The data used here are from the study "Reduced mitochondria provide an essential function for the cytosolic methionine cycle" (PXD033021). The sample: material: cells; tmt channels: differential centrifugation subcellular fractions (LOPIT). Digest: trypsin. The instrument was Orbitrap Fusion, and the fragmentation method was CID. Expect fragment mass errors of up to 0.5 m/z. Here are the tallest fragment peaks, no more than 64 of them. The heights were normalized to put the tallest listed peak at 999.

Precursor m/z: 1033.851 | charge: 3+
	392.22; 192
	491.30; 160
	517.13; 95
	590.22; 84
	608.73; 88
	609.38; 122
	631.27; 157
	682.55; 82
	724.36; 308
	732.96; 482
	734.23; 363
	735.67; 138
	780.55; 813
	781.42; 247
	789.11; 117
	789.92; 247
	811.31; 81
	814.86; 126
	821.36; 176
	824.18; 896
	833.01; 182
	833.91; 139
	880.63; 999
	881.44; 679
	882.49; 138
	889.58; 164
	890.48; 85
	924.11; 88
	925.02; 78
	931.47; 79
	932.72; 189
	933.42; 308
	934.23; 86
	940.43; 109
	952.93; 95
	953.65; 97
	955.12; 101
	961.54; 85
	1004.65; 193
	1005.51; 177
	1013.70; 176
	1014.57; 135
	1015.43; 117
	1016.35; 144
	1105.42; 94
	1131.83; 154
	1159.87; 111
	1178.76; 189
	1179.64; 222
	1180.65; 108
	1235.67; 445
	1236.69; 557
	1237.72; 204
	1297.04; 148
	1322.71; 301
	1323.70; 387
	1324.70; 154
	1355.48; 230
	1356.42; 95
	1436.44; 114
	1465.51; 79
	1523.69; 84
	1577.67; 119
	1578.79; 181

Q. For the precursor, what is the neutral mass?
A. 3098.531 Da, i.e. (m/z − 1.00728) × 3.

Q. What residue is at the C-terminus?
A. The residue is arginine (R).

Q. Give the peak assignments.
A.
| m/z | ion |
|---|---|
| 880.63 | b14-18(2+) |
| 824.18 | b13-18(2+) |
| 732.96 | b11(2+) |
| 1235.67 | y12 |
| 734.23 | y7 |
| 933.42 | y18(2+) or b15(2+) |
| 1322.71 | y13 |
| 1004.65 | b7 |
| 392.22 | y3 |
| 1178.76 | y11 |
| 833.01 | b13(2+) |
| 821.36 | y8 |
| 889.58 | b14(2+) |
| 491.30 | y4 |
| 631.27 | b4 |
| 1577.67 | b12 |
| 1105.42 | b8 |
| 924.11 | b15-18(2+) |
| 961.54 | b16(2+) |
| 590.22 | y5 |

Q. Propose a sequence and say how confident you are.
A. [TMT6plex]-GMVNPEFTEETLSISGFPLSGSVVC[Carbamidomethyl]GR - 0.99

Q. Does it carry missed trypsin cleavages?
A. There are none.

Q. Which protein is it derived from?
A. Ribosomal RNA small subunit methyltransferase NEP1 (PAPYR_2364, A0ABQ8UUT8), residues 190 to 216.